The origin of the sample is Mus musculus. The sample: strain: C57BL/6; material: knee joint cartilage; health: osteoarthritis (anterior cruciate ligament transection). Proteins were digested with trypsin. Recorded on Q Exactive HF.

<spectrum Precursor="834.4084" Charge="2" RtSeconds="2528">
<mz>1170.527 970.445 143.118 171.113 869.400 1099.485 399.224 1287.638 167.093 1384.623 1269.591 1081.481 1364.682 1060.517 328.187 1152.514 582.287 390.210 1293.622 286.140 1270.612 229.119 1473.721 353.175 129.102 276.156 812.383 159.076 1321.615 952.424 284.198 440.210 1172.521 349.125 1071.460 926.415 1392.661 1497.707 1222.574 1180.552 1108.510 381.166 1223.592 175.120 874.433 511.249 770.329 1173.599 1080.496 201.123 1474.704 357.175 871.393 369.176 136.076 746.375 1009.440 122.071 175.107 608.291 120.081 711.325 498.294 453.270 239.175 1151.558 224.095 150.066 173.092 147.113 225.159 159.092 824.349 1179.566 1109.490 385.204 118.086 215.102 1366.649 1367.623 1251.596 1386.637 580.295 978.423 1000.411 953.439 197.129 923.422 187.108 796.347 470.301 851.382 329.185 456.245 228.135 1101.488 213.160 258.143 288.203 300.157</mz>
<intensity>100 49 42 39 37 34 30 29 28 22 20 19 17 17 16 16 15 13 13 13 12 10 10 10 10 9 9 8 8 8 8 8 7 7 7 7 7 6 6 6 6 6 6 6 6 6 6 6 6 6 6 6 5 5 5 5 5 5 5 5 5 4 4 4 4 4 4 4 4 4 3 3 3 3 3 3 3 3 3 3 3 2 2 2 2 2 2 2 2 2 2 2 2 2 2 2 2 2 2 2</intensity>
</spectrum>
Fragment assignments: y1 +R = 175.12 | y4 +SAG = 390.21 | y7 +IQD = 746.38 | y8 +Q = 874.43 | y9 +W = 1060.52 | y10 +I = 1173.60 | y11 +N = 1287.64 | y12 +W = 1473.72 | b2 +H(cam)W = 381.17 | b4 +NI = 608.29 | b8^2+ = 582.29 | y11-NH3 = 1270.61 | a1 = 167.09 | a2 = 353.18 | a4 = 580.30 | imm W = 159.09
Peptide: H(cam)WNIWQIQDSAGR
Reliability: 50%
Other candidates: (cam)-HWNIWQIQDSAGR 35%
The doubt is over which residue is modified.
Taxon: Mus musculus
Neutral mass: 1666.802 Da